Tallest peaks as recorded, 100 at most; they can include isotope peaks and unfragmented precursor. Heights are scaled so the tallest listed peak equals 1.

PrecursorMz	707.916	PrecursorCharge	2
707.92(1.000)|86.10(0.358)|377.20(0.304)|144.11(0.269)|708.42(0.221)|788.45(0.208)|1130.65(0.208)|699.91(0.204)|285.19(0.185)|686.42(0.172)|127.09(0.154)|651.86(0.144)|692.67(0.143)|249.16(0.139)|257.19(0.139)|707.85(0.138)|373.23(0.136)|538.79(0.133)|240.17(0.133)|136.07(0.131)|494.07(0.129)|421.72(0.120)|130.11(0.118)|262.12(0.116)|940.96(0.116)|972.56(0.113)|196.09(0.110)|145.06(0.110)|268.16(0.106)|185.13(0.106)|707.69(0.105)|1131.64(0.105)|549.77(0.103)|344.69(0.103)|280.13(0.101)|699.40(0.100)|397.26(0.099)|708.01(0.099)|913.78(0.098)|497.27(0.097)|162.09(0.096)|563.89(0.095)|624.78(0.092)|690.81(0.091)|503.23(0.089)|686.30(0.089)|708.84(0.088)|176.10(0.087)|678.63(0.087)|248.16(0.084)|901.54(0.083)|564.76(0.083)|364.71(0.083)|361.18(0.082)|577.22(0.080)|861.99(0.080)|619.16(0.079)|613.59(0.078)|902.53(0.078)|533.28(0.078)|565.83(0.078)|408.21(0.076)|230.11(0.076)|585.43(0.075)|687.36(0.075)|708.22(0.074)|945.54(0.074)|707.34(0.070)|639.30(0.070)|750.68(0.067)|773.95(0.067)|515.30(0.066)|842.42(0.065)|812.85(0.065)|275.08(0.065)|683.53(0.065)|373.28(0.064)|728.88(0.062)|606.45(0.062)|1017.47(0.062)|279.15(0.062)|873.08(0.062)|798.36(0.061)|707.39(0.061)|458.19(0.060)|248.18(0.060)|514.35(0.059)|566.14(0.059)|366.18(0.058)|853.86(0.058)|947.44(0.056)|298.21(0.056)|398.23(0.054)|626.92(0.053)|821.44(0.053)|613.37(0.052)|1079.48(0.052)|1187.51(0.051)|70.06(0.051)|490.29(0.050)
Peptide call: K[Carbamyl]LSAAIANILETK (prob. 0.90)
PTMs: carbamylation on K1 | Molecular formula: C62H111N17O20 | Monoisotopic mass: 1413.8191 Da | Intensity explained: 34% | Bonds covered: 7 of 12 | Protein: Macrophage migration inhibitory factor-like protein (L484_009492, W9RBD8)
Matched peaks: y2 at 248.16; y3 at 377.20; y4 at 490.29; y7 at 788.45; y8 at 901.54; y9 at 972.56; y11 at 1130.65; y11^2+ at 565.83; b2 at 285.19; y12-18^2+ at 613.37; b5-17 at 497.27; a1 at 144.11; a2 at 257.19; parent-17^2+ at 699.40; parent^2+ at 707.92; internal SAA at 230.11; imm L/I at 86.10; parent^2+ isotope at 708.42; y8 isotope at 902.53

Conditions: The sample originates from Morus alba. enzyme=trypsin. Which instrument and fragmentation? 6550 iFunnel Q-TOF LC/MS and CID.